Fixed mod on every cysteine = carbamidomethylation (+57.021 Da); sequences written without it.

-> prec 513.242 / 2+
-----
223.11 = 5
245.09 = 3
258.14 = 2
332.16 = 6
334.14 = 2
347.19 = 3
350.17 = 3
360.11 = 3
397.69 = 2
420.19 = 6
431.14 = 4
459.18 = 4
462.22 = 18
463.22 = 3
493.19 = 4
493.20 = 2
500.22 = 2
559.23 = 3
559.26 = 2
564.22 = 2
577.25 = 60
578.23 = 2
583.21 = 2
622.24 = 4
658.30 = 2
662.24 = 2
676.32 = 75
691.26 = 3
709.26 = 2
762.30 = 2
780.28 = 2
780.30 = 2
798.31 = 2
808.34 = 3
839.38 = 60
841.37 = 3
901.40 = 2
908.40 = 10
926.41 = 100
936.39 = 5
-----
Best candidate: VSYVDDEAK, confident, 99%
Modifications: none
Theoretical neutral mass: 1024.4713 Da
Order taken from the database: A8-K9
Ion assignments:
-----
223.11 = 5 unknown
245.09 = 3 unknown
258.14 = 2 unknown
332.16 = 6 b3-H2O
334.14 = 2 unknown
347.19 = 3 y3
350.17 = 3 b3
360.11 = 3 unknown
397.69 = 2 unknown
420.19 = 6 y7++
431.14 = 4 internal DDEA
459.18 = 4 internal VDDE
462.22 = 18 y4
463.22 = 3 unknown
493.19 = 4 unknown
493.20 = 2 unknown
500.22 = 2 unknown
559.23 = 3 unknown
559.26 = 2 unknown
564.22 = 2 unknown
577.25 = 60 y5
578.23 = 2 unknown
583.21 = 2 unknown
622.24 = 4 unknown
658.30 = 2 y6-H2O
662.24 = 2 unknown
676.32 = 75 y6
691.26 = 3 unknown
709.26 = 2 unknown
762.30 = 2 unknown
780.28 = 2 unknown
780.30 = 2 unknown
798.31 = 2 unknown
808.34 = 3 b7
839.38 = 60 y7
841.37 = 3 unknown
901.40 = 2 unknown
908.40 = 10 y8-H2O
926.41 = 100 y8
936.39 = 5 unknown
-----

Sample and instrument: Species in the dataset: Pichia kudriavzevii and Pichia kluyveri. Experimental condition: material: cells from culture; treatment: mono-culture. Digestion was done with trypsin. The mass spectrometer used for acquisition was timsTOF Pro.